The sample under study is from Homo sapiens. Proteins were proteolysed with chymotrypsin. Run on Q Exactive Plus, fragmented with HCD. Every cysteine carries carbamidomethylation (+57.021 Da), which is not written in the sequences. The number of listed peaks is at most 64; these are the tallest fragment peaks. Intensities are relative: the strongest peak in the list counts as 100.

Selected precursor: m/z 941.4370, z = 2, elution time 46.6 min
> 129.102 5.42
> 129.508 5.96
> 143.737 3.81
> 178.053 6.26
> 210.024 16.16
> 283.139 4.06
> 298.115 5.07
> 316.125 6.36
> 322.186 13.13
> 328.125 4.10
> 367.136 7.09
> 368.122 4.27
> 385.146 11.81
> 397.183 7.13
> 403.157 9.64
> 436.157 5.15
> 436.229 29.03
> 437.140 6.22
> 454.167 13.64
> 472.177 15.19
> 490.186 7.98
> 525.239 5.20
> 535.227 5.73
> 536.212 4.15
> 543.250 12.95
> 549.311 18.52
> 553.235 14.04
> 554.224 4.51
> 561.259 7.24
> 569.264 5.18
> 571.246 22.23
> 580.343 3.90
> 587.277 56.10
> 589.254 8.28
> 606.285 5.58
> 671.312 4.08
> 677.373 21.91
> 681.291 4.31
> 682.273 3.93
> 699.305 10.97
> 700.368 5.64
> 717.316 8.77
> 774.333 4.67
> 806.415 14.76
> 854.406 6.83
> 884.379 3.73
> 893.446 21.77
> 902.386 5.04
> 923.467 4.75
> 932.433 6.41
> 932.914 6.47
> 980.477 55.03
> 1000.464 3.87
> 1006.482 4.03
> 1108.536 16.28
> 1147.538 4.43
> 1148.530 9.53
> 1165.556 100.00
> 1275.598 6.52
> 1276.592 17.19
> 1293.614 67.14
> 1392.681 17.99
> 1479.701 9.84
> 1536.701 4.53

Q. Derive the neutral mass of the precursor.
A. The expression (m/z − 1.00728) × 2 evaluates to 1880.859 Da.

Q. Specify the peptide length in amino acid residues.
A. The peptide has 19 residues.

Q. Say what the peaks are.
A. 322.186 = y2, 436.229 = y3, 549.311 = y4, 677.373 = y5, 806.415 = y6, 893.446 = y7, 980.477 = y8, 1108.536 = y9, 1165.556 = y10, 1293.614 = y11, 1392.681 = y12, 1479.701 = y13, 854.406 = y17++, 403.157 = b6, 490.186 = b7, 589.254 = b8, 717.316 = b9, 774.333 = b10, 902.386 = b11, 1147.538 = y10-H2O, 1148.530 = y10-NH3, 1275.598 = y11-H2O, 1276.592 = y11-NH3, 328.125 = b5-H2O, 385.146 = b6-H2O, 472.177 = b7-H2O, 571.246 = b8-H2O, 699.305 = b9-H2O, 884.379 = b11-H2O, 561.259 = a8, 932.433 = precursor-H2O++, 932.914 = precursor-NH3++

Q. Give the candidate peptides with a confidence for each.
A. SSGGGGSVQGQSSEQLNRF
Chance of being right: 99%

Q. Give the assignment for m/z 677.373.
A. Ion: y5. m/z: 677.373. Corresponds to the last 5 residues (QLNRF), charge 1+.

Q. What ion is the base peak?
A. m/z 1165.556 = y10; the last 10 residues (GQSSEQLNRF), charge 1+.

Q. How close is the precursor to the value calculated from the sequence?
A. Calculation gives m/z 941.4379, hence an error of -1.0 ppm.